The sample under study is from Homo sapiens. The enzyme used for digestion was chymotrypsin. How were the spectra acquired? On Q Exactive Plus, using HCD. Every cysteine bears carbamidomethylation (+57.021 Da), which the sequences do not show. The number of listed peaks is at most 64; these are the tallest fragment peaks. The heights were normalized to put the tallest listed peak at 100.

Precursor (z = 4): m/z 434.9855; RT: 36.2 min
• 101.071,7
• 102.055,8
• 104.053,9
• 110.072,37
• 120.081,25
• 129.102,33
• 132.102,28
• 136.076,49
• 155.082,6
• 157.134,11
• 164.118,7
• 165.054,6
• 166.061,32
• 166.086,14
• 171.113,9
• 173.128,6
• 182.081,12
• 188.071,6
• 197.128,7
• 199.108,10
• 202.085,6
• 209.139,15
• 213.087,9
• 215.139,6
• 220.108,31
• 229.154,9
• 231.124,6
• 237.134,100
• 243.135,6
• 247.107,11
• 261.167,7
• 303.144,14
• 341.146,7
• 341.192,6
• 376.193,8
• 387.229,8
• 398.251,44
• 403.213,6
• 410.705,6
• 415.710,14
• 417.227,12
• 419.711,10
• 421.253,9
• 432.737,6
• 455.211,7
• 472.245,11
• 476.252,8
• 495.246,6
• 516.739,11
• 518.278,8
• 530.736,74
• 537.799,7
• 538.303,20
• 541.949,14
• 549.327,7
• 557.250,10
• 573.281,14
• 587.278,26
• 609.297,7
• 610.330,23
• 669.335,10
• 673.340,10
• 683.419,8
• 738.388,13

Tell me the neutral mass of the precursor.
1735.913 Da; that is (m/z − 1.00728) times 4.

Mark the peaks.
166.086 y1 +F, 303.144 y2 +H, 673.340 y5 +NQK, 541.949 y14+++, 549.327 b5, 432.737 b8++ +LSD, 476.252 b9++ +S, 157.134 a2, 101.071 Q immonium, 110.072 H immonium, 120.081 F immonium

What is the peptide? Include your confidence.
IAARHLSDSINQKHF
Confidence: very strong, 99%